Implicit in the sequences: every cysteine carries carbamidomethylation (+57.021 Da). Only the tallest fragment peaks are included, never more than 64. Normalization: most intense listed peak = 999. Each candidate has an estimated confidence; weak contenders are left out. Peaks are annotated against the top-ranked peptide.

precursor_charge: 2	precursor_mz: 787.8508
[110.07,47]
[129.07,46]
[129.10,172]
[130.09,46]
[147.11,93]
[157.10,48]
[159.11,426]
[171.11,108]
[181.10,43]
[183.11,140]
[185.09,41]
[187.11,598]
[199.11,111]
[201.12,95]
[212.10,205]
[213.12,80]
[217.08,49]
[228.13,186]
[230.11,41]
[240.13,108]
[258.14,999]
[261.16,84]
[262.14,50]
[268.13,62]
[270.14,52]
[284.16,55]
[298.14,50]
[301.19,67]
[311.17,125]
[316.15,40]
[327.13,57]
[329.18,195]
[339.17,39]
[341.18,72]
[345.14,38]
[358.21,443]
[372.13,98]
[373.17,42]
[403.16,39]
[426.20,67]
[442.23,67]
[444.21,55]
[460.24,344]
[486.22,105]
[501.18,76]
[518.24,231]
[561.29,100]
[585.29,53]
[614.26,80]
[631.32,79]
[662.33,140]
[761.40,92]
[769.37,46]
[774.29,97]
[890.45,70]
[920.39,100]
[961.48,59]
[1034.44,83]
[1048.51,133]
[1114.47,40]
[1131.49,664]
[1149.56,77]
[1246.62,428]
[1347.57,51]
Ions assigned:
y_1	147.11
y_2	261.16
y_3	358.21
y_4	518.24
y_5	631.32
y_7	920.39
y_8	1034.44
y_9	1131.49
y_11	1347.57
b_2	129.07
b_3	228.13
b_4	329.18
b_5	444.21
y_1-H2O	129.10
y_1-NH3	130.09
y_3-NH3	341.18
y_9-NH3	1114.47
b_4-H2O	311.17
b_5-H2O	426.20
a_4	301.19
int GVT-H2O	240.13
int GVT	258.14
int VTD-H2O	298.14
int VTD	316.15
int DPN	327.13
int PNC	372.13
int GVTD	373.17
int CEL	403.16
int PNCE	501.18
int PNCEL	614.26
int PNCELC	774.29
Putative IDs: {"AGVTDPNCELCPNK": "99%"}
Modifications: only the fixed ones
Calculated monoisotopic mass: 1573.6865 Da
Explained intensity: 53%
Backbone bonds with an ion: 11 of 13
Order not fixed by the main ion series: A1-G2, C8-E9

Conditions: Organisms in this study: Spodoptera frugiperda and Trichoplusia ni. Sample details: strain: Sf21; material: cells; extract: tryptic peptides, high pH reversed-phase prefractionated; method: MaxQuant Andromeda peak list, HCD FTMS. The sample was digested using trypsin. Multiply charged fragments may be listed at their singly charged m/z, since the data were charge-deconvoluted.